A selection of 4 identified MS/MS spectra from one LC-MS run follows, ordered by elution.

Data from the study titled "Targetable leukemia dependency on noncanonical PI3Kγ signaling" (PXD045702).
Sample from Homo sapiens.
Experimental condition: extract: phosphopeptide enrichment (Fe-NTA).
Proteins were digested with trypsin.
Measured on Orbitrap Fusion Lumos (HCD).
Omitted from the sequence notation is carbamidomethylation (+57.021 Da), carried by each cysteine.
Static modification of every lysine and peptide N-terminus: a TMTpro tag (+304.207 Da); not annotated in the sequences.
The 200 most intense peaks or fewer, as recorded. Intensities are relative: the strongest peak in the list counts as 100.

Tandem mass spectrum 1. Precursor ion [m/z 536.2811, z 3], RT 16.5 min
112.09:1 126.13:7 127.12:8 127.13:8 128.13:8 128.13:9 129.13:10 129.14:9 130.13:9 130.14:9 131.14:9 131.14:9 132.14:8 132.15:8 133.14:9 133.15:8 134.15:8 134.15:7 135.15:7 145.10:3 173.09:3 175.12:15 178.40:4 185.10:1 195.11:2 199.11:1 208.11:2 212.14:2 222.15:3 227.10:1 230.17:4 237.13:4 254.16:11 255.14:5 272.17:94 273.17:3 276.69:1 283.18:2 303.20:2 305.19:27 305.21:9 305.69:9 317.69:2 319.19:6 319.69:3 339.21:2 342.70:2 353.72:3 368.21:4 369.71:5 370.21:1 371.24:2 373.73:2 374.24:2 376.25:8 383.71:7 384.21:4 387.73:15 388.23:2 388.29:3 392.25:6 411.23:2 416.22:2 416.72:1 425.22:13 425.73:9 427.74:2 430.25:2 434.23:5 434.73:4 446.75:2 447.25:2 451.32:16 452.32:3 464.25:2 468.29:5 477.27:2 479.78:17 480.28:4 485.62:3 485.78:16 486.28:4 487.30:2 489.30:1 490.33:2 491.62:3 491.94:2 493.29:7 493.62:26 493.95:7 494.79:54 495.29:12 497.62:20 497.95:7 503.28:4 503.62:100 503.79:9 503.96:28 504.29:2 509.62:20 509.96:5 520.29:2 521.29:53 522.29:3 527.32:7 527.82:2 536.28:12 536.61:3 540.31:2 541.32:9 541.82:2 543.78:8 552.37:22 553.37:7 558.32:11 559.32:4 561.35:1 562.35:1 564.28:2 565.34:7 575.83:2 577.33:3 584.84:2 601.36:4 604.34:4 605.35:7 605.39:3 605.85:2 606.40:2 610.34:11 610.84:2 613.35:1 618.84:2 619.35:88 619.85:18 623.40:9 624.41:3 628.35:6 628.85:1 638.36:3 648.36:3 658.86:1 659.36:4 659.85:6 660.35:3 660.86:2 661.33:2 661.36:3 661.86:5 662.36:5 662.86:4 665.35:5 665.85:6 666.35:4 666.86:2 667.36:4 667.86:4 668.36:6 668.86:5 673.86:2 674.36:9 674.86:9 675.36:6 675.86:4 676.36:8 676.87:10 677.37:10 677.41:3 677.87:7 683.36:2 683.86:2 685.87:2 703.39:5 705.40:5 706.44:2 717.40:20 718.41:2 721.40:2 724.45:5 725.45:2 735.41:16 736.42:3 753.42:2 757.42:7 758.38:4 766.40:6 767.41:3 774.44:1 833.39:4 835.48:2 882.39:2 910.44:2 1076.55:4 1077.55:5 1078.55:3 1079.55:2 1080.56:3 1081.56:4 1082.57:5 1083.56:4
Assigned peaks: 175.12 y1 +R, 272.17 y2 +P, 833.39 y7, 543.78 y9²⁺ +PR, 392.25 b1 +S, 521.29 b2 +E, 774.44 b4 +PR, 387.73 b4²⁺, 541.32 b7²⁺ +PPI, 584.84 b8²⁺ +S, 254.16 y2-H2O, 255.14 y2-NH3, 638.36 y6-H3PO4, 735.41 y7-H3PO4, 368.21 y7-H3PO4²⁺, 494.79 y9-H3PO4²⁺, 503.28 b2-H2O, 757.42 b4-NH3, 427.74 b5-NH3²⁺, 575.83 b8-H2O²⁺, 619.35 b9-H3PO4²⁺, 493.29 a2, 503.62 precursor-H3PO4³⁺, 536.28 precursor³⁺, 195.11 int. PP, 199.11 int. EP-CO, 227.10 int. EP, 561.35 int. PRPPI, 112.09 Imm-R-NH3, 305.21 intact tag, 126.13 reporter ion, 127.12 reporter ion, 127.13 reporter ion, 128.13 reporter ion, 128.13 reporter ion, 129.13 reporter ion, 129.14 reporter ion, 130.13 reporter ion, 130.14 reporter ion, 131.14 reporter ion, 131.14 reporter ion, 132.14 reporter ion, 132.15 reporter ion, 133.14 reporter ion, 133.15 reporter ion, 134.15 reporter ion, 134.15 reporter ion, 135.15 reporter ion, 273.17 y2 M+1, 388.23 b4²⁺ M+1, 495.29 y9-H3PO4²⁺ M+1, 503.96 precursor-H3PO4³⁺ M+1, 504.29 precursor-H3PO4³⁺ M+2, 522.29 b2 M+1, 536.61 precursor³⁺ M+1, 541.82 b7²⁺ M+1, 619.85 b9-H3PO4²⁺ M+1, 736.42 y7-H3PO4 M+1
Match: SEPRPPISS(ph)PR (99%)
Mods: phosphorylation on S9
Species: Homo sapiens

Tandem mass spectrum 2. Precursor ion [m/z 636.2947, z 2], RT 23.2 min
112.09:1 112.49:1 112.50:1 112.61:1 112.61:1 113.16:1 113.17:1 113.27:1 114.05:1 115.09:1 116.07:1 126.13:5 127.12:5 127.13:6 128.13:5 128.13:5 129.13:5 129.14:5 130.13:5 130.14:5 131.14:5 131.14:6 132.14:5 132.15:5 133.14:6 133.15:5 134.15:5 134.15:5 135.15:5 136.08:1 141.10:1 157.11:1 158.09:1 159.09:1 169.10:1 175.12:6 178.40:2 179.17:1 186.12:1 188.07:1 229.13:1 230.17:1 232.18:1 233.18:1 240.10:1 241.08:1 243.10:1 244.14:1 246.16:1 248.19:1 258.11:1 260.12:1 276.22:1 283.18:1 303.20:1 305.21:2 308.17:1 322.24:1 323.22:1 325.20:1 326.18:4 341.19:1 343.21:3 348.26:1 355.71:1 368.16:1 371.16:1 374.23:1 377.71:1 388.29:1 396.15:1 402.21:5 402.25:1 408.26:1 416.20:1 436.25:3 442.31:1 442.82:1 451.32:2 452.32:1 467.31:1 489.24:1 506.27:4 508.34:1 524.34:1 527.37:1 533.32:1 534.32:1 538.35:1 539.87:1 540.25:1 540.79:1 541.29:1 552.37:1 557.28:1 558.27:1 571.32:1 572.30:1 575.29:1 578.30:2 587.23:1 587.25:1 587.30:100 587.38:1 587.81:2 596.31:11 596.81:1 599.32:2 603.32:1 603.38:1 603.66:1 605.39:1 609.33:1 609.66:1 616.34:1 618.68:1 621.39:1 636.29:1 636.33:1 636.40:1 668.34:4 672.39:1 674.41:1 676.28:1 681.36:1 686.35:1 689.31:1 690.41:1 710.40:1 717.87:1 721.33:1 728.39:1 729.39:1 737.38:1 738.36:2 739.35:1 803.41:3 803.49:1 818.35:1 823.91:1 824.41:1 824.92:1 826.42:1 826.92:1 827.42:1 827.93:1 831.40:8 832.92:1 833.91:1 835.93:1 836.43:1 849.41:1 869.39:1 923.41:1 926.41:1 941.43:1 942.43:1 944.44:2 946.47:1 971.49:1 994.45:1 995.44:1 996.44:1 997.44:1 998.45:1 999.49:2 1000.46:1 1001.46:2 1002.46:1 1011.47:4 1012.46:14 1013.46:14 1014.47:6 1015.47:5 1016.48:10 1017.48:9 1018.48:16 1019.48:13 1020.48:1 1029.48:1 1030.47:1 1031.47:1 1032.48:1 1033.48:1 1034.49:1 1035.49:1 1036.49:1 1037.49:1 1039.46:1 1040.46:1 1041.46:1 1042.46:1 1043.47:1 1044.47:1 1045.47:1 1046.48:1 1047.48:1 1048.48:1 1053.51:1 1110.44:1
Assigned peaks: 175.12 y1 +R, 246.16 y2 +A, 343.21 y3 +P, 506.27 y4 +Y, 436.25 b1 +M, 599.32 b2 +Y, 157.11 y1-H2O, 158.09 y1-NH3, 229.13 y2-NH3, 325.20 y3-H2O, 326.18 y3-NH3, 489.24 y4-NH3, 575.29 y5-H3PO4, 738.36 y6-H3PO4, 668.34 b3-H3PO4, 831.40 b4-H3PO4, 999.49 b6-H3PO4, 408.26 a1, 571.32 a2, 587.30 precursor-H3PO4²⁺, 636.29 precursor²⁺, 141.10 int. PA-CO, 169.10 int. PA, 112.09 Imm-R-NH3, 136.08 Imm-Y, 305.21 intact tag, 126.13 reporter ion, 127.12 reporter ion, 127.13 reporter ion, 128.13 reporter ion, 128.13 reporter ion, 129.13 reporter ion, 129.14 reporter ion, 130.13 reporter ion, 130.14 reporter ion, 131.14 reporter ion, 131.14 reporter ion, 132.14 reporter ion, 132.15 reporter ion, 133.14 reporter ion, 133.15 reporter ion, 134.15 reporter ion, 134.15 reporter ion, 135.15 reporter ion, 587.81 precursor-H3PO4²⁺ M+1, 739.35 y6-H3PO4 M+1
Match: MYS(ph)YPAR (99%)
Mods: phosphorylation on S3
Species: Homo sapiens

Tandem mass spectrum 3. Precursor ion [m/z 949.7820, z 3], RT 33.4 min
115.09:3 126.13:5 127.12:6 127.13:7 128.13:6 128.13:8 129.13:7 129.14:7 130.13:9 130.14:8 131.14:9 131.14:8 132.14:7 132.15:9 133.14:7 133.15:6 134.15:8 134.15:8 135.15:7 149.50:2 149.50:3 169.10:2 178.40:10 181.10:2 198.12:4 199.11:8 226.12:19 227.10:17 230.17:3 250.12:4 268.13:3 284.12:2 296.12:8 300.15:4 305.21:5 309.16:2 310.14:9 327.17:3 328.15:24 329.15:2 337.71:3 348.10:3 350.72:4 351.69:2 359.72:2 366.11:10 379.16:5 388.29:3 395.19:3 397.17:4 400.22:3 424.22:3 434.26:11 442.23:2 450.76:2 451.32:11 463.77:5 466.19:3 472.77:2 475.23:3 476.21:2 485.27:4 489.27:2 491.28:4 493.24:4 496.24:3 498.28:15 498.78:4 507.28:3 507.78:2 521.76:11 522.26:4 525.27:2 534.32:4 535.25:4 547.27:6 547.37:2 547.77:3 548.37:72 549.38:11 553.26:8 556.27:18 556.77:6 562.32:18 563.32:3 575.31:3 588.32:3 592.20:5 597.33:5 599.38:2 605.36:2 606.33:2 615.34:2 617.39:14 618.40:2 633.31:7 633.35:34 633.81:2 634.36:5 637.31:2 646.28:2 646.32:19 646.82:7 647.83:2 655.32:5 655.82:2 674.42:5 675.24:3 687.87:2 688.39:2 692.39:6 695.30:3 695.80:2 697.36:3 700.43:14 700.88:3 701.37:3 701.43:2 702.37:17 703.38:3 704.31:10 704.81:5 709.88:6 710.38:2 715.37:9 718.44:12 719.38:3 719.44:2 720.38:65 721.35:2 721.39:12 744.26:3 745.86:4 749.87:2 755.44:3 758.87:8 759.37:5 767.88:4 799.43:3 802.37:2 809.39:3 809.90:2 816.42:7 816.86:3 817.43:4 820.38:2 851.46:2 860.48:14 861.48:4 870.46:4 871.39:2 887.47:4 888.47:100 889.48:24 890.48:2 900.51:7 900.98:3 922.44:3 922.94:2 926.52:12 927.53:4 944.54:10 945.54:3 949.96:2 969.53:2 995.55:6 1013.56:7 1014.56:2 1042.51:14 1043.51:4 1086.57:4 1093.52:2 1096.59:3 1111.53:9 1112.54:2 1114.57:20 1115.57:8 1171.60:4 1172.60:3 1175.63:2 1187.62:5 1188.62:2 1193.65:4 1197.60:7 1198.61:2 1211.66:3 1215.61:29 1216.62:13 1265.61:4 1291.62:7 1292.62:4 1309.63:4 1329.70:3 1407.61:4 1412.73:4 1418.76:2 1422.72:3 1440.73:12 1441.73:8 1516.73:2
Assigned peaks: 451.32 y1 +K, 548.37 y2 +P, 715.37 y3 +S(ph), 816.42 y4 +T, 1042.51 y6 +PE, 521.76 y6²⁺, 1407.61 y9 +PTS(ph), 704.31 y9²⁺, 816.86 y11²⁺ +PQ, 434.26 b1 +E, 491.28 b2 +G, 562.32 b3 +A, 633.35 b4 +A, 720.38 b5 +S, 817.43 b6 +P, 888.47 b7 +A, 1114.57 b9 +PE, 1215.61 b10 +T, 1440.73 b12 +PQ, 617.39 y3-H3PO4, 697.36 y3-H2O, 718.44 y4-H3PO4, 359.72 y4-H3PO4²⁺, 944.54 y6-H3PO4, 472.77 y6-H3PO4²⁺, 1111.53 y7-H3PO4, 556.27 y7-H3PO4²⁺, 1309.63 y9-H3PO4, 655.32 y9-H3PO4²⁺, 695.30 y9-H2O²⁺, 767.88 y11-H3PO4²⁺, 615.34 b4-H2O, 702.37 b5-H2O, 799.43 b6-H2O, 870.46 b7-H2O, 1197.60 b10-H2O, 1422.72 b12-H2O, 534.32 a3, 605.36 a4, 692.39 a5, 860.48 a7, 1086.57 a9, 1187.62 a10, 1412.73 a12, 169.10 int. PA, 181.10 int. TP-H2O, 198.12 int. PQ-CO, 199.11 int. TP, 226.12 int. PQ, 227.10 int. PE, 309.16 int. TPQ-H2O, 310.14 int. PET-H2O, 327.17 int. TPQ, 328.15 int. PET, 348.10 int. PTS(ph)-H2O, 366.11 int. PTS(ph), 395.19 int. PAPE, 424.22 int. TPQP, 496.24 int. PAPET, 553.26 int. PETPQ, 592.20 int. PTS(ph)PE, 305.21 intact tag, 126.13 reporter ion, 127.12 reporter ion, 127.13 reporter ion, 128.13 reporter ion, 128.13 reporter ion, 129.13 reporter ion, 129.14 reporter ion, 130.13 reporter ion, 130.14 reporter ion, 131.14 reporter ion, 131.14 reporter ion, 132.14 reporter ion, 132.15 reporter ion, 133.14 reporter ion, 133.15 reporter ion, 134.15 reporter ion, 134.15 reporter ion, 135.15 reporter ion, 329.15 int. PET M+1, 522.26 y6²⁺ M+1, 549.38 y2 M+1, 556.77 y7-H3PO4²⁺ M+1, 563.32 b3 M+1, 618.40 y3-H3PO4 M+1, 634.36 b4 M+1, 655.82 y9-H3PO4²⁺ M+1, 695.80 y9-H2O²⁺ M+1, 703.38 b5-H2O M+1, 704.81 y9²⁺ M+1, 719.44 y4-H3PO4 M+1, 721.39 b5 M+1, 861.48 a7 M+1, 889.48 b7 M+1, 890.48 b7 M+2, 945.54 y6-H3PO4 M+1, 1043.51 y6 M+1, 1112.54 y7-H3PO4 M+1, 1115.57 b9 M+1, 1188.62 a10 M+1, 1198.61 b10-H2O M+1, 1216.62 b10 M+1, 1441.73 b12 M+1
Match: EGAASPAPETPQPTS(ph)PETS(ph)PK (99%)
Mods: phosphorylation on S15 and phosphorylation on S19
Species: Homo sapiens

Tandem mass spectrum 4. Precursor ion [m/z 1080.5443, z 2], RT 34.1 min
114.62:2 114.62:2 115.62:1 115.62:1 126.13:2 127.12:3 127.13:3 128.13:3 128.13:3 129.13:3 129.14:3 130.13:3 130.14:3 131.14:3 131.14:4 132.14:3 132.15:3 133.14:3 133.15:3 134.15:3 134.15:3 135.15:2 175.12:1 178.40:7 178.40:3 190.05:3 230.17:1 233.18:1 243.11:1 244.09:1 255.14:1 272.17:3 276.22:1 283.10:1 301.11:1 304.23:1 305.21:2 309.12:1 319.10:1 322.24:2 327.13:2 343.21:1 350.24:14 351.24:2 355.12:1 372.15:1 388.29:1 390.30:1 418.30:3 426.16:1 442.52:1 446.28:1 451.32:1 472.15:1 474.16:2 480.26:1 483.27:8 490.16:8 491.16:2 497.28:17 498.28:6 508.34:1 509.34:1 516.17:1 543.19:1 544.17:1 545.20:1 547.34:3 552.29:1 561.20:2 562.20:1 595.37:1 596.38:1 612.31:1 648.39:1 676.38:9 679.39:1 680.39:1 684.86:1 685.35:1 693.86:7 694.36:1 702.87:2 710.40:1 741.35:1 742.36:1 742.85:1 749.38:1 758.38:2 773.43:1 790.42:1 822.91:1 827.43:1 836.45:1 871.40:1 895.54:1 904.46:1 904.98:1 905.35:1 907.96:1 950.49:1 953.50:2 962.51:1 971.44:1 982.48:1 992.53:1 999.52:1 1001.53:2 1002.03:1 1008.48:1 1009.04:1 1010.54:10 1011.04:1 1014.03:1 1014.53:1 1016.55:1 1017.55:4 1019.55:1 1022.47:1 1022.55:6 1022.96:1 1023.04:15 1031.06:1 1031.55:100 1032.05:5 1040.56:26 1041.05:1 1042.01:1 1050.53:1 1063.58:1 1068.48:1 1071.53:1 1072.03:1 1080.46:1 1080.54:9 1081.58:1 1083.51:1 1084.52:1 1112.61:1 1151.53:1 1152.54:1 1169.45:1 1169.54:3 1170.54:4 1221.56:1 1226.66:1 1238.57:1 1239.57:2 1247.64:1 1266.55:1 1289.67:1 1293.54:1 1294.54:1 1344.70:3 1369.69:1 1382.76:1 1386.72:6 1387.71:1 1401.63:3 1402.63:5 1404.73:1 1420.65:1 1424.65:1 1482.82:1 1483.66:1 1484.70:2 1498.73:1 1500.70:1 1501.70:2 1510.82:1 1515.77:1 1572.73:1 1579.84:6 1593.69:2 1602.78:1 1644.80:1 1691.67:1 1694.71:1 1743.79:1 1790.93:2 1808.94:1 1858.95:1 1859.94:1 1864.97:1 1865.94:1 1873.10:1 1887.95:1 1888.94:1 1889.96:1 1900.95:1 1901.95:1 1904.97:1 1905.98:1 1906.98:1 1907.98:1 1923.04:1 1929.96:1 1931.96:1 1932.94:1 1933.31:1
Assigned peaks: 175.12 y1 +R, 272.17 y2 +P, 483.27 y4 +PN, 1484.70 y12, 418.30 b1 +L, 547.34 b2 +E, 676.38 b3 +E, 773.43 b4 +P, 1112.61 b7 +PEL, 1226.66 b8 +N, 1382.76 b9 +R, 1510.82 b10 +Q, 255.14 y2-NH3, 552.29 y5-H3PO4, 836.45 y7-H3PO4, 950.49 y8-H3PO4, 1063.58 y9-H3PO4, 1289.67 y11-H3PO4, 1386.72 y12-H3PO4, 693.86 y12-H3PO4²⁺, 1515.77 y13-H3PO4, 758.38 y13-H3PO4²⁺, 1644.80 y14-H3PO4, 822.91 y14-H3PO4²⁺, 1579.84 b11-H3PO4, 790.42 b11-H3PO4²⁺, 1790.93 b13-H3PO4, 390.30 a1, 648.39 a3, 1482.82 a10, 1031.55 precursor-H3PO4²⁺, 1071.53 precursor-H2O²⁺, 1080.54 precursor²⁺, 305.21 intact tag, 126.13 reporter ion, 127.12 reporter ion, 127.13 reporter ion, 128.13 reporter ion, 128.13 reporter ion, 129.13 reporter ion, 129.14 reporter ion, 130.13 reporter ion, 130.14 reporter ion, 131.14 reporter ion, 131.14 reporter ion, 132.14 reporter ion, 132.15 reporter ion, 133.14 reporter ion, 133.15 reporter ion, 134.15 reporter ion, 134.15 reporter ion, 135.15 reporter ion, 694.36 y12-H3PO4²⁺ M+1, 1032.05 precursor-H3PO4²⁺ M+1, 1072.03 precursor-H2O²⁺ M+1, 1387.71 y12-H3PO4 M+1
Match: LEEPPELNRQS(ph)PNPR (99%)
Mods: phosphorylation on S11
Species: Homo sapiens